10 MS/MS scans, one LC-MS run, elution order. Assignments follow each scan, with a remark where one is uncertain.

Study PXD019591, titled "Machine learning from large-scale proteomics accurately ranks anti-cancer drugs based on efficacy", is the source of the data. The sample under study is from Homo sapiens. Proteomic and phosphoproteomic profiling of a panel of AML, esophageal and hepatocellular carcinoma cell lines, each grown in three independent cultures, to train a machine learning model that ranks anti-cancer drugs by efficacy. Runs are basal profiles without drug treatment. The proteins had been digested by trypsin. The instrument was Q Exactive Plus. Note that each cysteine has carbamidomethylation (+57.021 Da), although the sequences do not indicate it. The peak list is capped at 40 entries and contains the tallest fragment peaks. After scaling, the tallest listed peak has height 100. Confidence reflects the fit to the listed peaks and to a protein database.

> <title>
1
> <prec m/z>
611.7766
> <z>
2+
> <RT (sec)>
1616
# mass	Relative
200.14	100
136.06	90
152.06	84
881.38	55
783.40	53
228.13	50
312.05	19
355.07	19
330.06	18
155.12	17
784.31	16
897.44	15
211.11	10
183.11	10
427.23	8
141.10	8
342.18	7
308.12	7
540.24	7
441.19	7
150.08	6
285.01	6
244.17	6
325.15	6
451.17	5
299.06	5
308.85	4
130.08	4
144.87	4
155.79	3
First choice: NINPSTANS(ph)PK [0.80]
Fragment assignments: {"244.17": "y2", "881.38": "y8", "441.19": "y8^2", "228.13": "b2", "342.18": "b3", "130.08": "y1-NH3", "427.23": "y4-H3PO4", "783.40": "y8-H3PO4", "897.44": "y9-H3PO4", "211.11": "b2-NH3", "325.15": "b3-NH3", "200.14": "a2"}

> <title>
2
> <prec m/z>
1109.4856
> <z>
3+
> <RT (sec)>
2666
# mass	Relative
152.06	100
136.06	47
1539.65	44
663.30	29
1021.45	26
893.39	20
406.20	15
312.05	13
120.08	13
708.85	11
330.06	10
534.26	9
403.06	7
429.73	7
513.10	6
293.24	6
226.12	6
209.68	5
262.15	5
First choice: AAFTTPDHAPLS(ph)PQSSVASSGSEQTEEQGSSR [0.35] / AAFTT(ph)PDHAPLSPQSSVASSGSEQTEEQGSSR [0.35] / AAFT(ph)TPDHAPLSPQSSVASSGSEQTEEQGSSR [0.10] / AAFTTPDHAPLSPQS(ph)SVASSGSEQTEEQGSSR [0.05]
Too few site-determining ions to place the modification firmly.
Fragment assignments (top candidate): {"262.15": "y2", "406.20": "y4", "534.26": "y5", "663.30": "y6", "893.39": "y8", "1021.45": "y9", "1539.65": "y15", "226.12": "int(PQ)", "120.08": "F immonium"}

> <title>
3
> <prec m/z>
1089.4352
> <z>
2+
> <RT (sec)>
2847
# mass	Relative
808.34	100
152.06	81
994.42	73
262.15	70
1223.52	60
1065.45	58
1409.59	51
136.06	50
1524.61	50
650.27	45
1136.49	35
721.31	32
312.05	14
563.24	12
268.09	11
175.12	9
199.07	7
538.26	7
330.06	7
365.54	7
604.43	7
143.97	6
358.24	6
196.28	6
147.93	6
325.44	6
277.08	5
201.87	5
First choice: S(ph)QSGTLDGESAAWSASGEDSR [0.45] / SQS(ph)GTLDGESAAWSASGEDSR [0.35] / SQSGT(ph)LDGESAAWSASGEDSR [0.15]
Too few site-determining ions to place the modification firmly.
Fragment assignments (top candidate): {"175.12": "y1", "262.15": "y2", "563.24": "y5", "650.27": "y6", "721.31": "y7", "808.34": "y8", "994.42": "y9", "1065.45": "y10", "1136.49": "y11", "1223.52": "y12", "1409.59": "y14", "1524.61": "y15"}

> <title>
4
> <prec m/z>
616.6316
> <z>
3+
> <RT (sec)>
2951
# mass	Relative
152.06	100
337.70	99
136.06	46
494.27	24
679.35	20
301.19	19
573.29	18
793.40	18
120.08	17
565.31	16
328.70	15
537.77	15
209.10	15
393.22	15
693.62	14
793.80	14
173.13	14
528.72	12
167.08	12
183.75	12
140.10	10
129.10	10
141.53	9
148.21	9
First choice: AHTLLS(ph)PPSANNATFAR [0.80] / AHT(ph)LLSPPSANNATFAR [0.10]
Too few site-determining ions to place the modification firmly.
Fragment assignments (top candidate): {"393.22": "y3", "494.27": "y4", "565.31": "y5", "679.35": "y6", "793.40": "y7", "573.29": "y11^2", "209.10": "b2", "120.08": "F immonium"}

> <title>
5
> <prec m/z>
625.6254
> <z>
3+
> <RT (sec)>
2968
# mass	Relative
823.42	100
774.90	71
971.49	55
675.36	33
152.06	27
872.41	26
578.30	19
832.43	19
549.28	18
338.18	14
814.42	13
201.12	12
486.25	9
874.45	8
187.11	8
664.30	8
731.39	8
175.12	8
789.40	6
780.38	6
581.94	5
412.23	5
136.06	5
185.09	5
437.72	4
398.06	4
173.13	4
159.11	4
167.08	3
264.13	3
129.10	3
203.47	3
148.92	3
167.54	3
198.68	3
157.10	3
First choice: MPSARPPS(ph)PPLSSWER [0.90]
Fragment assignments: {"175.12": "y1", "664.30": "y5", "874.45": "y7", "437.72": "y7^2", "971.49": "y8", "486.25": "y8^2", "780.38": "y13^2", "872.41": "y15^2", "731.39": "y13-H3PO4^2", "774.90": "y14-H3PO4^2", "157.10": "int(PS-CO)", "167.08": "int(PS-H2O)", "185.09": "int(PS)", "412.23": "int(PSAR)"}

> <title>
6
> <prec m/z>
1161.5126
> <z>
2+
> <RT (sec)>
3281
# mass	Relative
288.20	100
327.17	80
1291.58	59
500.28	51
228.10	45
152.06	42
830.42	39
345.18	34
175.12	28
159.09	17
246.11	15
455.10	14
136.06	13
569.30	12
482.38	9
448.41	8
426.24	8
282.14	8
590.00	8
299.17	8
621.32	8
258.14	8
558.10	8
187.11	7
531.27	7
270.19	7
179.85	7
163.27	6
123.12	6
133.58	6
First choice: SASVVSSDSISTSADNFS(ph)PDLR [0.90]
Fragment assignments: {"175.12": "y1", "288.20": "y2", "500.28": "y4", "246.11": "b3", "345.18": "b4", "531.27": "b6", "270.19": "y2-H2O", "569.30": "y5-H3PO4", "830.42": "y7-H3PO4", "1291.58": "y12-H3PO4", "228.10": "b3-H2O", "327.17": "b4-H2O", "426.24": "b5-H2O", "187.11": "int(SV)", "258.14": "int(ASV)"}

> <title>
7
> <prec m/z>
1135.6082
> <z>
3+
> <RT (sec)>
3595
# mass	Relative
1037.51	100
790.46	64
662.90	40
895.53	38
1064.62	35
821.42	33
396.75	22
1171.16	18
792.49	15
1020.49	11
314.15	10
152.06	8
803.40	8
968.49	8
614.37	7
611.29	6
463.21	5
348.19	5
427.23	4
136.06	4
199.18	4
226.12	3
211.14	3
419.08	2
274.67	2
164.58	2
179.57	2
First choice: ILEGPQQSLSGS(ph)PLQPIPASPPPQIPPGLRPR [0.50] / ILEGPQQSLS(ph)GSPLQPIPASPPPQIPPGLRPR [0.10]
Too few site-determining ions to place the modification firmly.
Fragment assignments (top candidate): {"792.49": "y7", "396.75": "y7^2", "614.37": "y11^2", "662.90": "y12^2", "790.46": "y15^2", "895.53": "y17^2", "1064.62": "y20^2", "1171.16": "y23-H3PO4^2", "199.18": "a2", "211.14": "int(PL)", "226.12": "int(PQ)"}

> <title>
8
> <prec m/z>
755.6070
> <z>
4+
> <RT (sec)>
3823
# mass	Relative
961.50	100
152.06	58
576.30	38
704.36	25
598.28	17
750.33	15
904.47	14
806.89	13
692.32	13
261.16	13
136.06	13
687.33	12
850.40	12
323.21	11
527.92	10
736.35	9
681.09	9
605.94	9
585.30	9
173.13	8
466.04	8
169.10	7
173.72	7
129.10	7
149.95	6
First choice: TGSSS(ph)PPGGPPKPGSQLDSMLGSLQSDLNK [0.35] / TGS(ph)SSPPGGPPKPGSQLDSMLGSLQSDLNK [0.10] / TGSS(ph)SPPGGPPKPGSQLDSMLGSLQSDLNK [0.05]
Too few site-determining ions to place the modification firmly.
Fragment assignments (top candidate): {"261.16": "y2", "576.30": "y5", "704.36": "y6", "904.47": "y8", "961.50": "y9", "750.33": "b16^2", "129.10": "y1-H2O", "687.33": "y6-NH3", "323.21": "int(PPK)", "598.28": "int(PGSQLD)"}

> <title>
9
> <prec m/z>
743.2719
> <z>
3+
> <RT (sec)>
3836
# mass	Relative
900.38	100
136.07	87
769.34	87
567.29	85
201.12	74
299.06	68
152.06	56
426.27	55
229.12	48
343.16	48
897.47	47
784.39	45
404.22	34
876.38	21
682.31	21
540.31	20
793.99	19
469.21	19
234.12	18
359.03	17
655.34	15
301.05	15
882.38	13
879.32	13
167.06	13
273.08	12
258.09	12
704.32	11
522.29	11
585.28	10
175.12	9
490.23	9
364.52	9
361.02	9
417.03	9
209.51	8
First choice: S(ph)MGYDDLDYGMMSDYGTAR [0.75] / SMGYDDLDY(ph)GMMSDYGTAR [0.10] / SMGY(ph)DDLDYGMMSDYGTAR [0.05]
Too few site-determining ions to place the modification firmly.
Fragment assignments (top candidate): {"175.12": "y1", "404.22": "y4", "567.29": "y5", "682.31": "y6", "769.34": "y7", "900.38": "y8", "882.38": "y8-H2O", "258.09": "b3-H3PO4", "879.32": "b8-H3PO4", "136.07": "Y immonium"}

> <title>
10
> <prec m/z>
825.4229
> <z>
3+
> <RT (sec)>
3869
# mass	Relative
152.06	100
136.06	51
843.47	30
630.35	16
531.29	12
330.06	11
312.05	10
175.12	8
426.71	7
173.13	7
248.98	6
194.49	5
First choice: VVVVFS(ph)PDLTLYHFFNEVLR [0.35] / VVVVFSPDLTLY(ph)HFFNEVLR [0.15] / VVVVFSPDLT(ph)LYHFFNEVLR [0.10]
Too few site-determining ions to place the modification firmly.
Fragment assignments (top candidate): {"175.12": "y1", "630.35": "y5", "531.29": "y8^2"}